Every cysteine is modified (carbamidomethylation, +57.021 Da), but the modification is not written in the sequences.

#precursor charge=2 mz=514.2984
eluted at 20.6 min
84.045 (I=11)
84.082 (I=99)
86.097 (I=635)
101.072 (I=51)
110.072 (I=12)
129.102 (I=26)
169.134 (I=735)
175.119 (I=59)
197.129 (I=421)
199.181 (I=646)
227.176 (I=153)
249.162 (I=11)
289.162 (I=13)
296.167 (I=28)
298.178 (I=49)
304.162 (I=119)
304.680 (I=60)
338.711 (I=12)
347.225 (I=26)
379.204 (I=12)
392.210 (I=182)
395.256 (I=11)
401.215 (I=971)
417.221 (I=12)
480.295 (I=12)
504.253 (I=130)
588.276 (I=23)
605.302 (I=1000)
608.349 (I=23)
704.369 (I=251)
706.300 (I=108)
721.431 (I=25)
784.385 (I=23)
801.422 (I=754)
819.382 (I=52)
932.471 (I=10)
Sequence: LIPVTSQNR
Posterior probability: 99%
Formula: C44H78N14O14
Calculated mass: 1026.5822 Da
Matched intensity: 91%
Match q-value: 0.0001
Protein's organism: Photorhabdus laumondii
Measured neutral mass: 1026.582 Da
Fragment ions:
84.045 (I=11) (imm. Q-NH3)
84.082 (I=99) (?)
86.097 (I=635) (imm. L/I)
101.072 (I=51) (imm. Q)
110.072 (I=12) (?)
129.102 (I=26) (?)
169.134 (I=735) (PV-CO internal)
175.119 (I=59) (y1)
197.129 (I=421) (PV internal)
199.181 (I=646) (a2)
227.176 (I=153) (b2)
249.162 (I=11) (?)
289.162 (I=13) (y2)
296.167 (I=28) (?)
298.178 (I=49) (PVT internal)
304.162 (I=119) (?)
304.680 (I=60) (?)
338.711 (I=12) (?)
347.225 (I=26) (?)
379.204 (I=12) (?)
392.210 (I=182) (y7-H2O++)
395.256 (I=11) (?)
401.215 (I=971) (y7++)
417.221 (I=12) (y3)
480.295 (I=12) (?)
504.253 (I=130) (y4)
588.276 (I=23) (y5-NH3)
605.302 (I=1000) (y5)
608.349 (I=23) (?)
704.369 (I=251) (y6)
706.300 (I=108) (?)
721.431 (I=25) (b7-H2O)
784.385 (I=23) (?)
801.422 (I=754) (y7)
819.382 (I=52) (?)
932.471 (I=10) (?)

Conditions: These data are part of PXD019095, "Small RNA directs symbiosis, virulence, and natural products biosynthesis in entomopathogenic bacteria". Sample species: Photorhabdus laumondii. The protein sample was treated with trypsin for digestion. Spectra from Q Exactive.